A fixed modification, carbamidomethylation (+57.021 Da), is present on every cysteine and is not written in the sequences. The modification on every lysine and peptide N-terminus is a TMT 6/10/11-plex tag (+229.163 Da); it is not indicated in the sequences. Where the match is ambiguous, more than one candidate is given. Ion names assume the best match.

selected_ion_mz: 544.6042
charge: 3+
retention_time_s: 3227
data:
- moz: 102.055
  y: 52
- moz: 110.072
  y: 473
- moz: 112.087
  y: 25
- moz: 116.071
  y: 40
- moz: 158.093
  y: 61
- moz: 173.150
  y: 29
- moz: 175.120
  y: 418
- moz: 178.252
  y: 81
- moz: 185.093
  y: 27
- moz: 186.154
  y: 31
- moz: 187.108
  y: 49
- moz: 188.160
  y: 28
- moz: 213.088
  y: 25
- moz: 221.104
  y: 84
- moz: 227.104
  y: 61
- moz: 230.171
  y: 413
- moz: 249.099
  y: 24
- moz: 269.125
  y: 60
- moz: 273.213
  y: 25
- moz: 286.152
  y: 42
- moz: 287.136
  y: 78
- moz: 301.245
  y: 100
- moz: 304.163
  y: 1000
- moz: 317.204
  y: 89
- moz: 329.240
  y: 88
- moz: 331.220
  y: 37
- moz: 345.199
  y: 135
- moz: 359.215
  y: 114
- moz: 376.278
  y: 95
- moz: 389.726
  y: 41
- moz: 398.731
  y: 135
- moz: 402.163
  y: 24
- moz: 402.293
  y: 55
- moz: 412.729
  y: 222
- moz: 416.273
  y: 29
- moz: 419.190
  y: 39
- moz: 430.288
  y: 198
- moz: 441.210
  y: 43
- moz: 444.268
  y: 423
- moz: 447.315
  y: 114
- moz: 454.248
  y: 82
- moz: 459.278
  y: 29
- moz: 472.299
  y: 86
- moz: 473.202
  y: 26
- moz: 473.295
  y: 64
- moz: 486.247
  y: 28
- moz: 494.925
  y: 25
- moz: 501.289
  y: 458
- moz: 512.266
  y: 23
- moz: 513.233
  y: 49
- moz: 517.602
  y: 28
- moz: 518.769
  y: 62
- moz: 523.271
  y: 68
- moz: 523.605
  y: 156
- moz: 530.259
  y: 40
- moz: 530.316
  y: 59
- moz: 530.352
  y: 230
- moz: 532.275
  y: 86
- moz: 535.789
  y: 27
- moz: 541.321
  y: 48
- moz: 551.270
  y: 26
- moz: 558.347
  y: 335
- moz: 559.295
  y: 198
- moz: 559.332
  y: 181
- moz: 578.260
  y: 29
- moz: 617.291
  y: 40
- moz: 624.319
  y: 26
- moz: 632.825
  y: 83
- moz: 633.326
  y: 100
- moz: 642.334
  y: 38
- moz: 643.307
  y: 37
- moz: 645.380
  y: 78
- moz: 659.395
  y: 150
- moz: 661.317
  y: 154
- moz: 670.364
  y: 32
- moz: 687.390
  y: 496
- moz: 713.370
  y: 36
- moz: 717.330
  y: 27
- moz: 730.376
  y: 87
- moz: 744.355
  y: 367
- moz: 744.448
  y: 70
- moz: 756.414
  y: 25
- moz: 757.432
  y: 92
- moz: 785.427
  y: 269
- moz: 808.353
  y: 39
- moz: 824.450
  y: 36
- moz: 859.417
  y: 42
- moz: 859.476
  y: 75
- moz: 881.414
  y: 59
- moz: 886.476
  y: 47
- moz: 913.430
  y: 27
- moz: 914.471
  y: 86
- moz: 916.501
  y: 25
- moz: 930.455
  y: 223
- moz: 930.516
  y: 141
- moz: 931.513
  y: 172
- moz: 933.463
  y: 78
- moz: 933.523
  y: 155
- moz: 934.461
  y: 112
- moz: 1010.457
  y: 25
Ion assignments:
| m/z | ion |
|---|---|
| 304.163 | y2 |
| 687.390 | b4 |
| 110.072 | H immonium |
| 175.120 | y1 |
| 230.171 | tag ion |
| 744.355 | y6-64 |
| 558.347 | b3 |
| 530.352 | a3 |
| 412.729 | b5^2+ |
| 430.288 | b2 |
| 661.317 | y5 |
| 659.395 | a4 |
| 317.204 | b1 |
| 532.275 | y4 |
| 287.136 | y2-17 |
| 523.271 | precursor-64^3+ |
| 158.093 | y1-17 |
| 881.414 | y7-64 |
| 402.293 | a2 |
| 102.055 | E immonium |
| 541.321 | b3-17 |
| 286.152 | y2-18 |
| 808.353 | y6 |
| 419.190 | y3 |
| 643.307 | y5-18 |
| 824.450 | b5 |
| 670.364 | b4-17 |
| 486.247 | b6^2+ |
| 112.087 | R-17 immonium |
| 1010.457 | y8-64 |
| 402.163 | y3-17 |
Sequence: SLQEHM(+15.99)ELDER
How sure: 99%
Modified residues: oxidation on M6 | Chemical formula: C64[13C]4H111N18[15N]O25S | Precursor error: +5.1 ppm | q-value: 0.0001 | Taxon: Desulfitobacterium hafniense

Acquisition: organism=Desulfitobacterium hafniense DCB-2. Experimental condition: strain: DCB-2; material: cells; extract: OFF-Gel peptide fraction; fraction: 01. The sample was digested using trypsin. The instrument was Orbitrap Fusion Lumos, and the fragmentation method was HCD.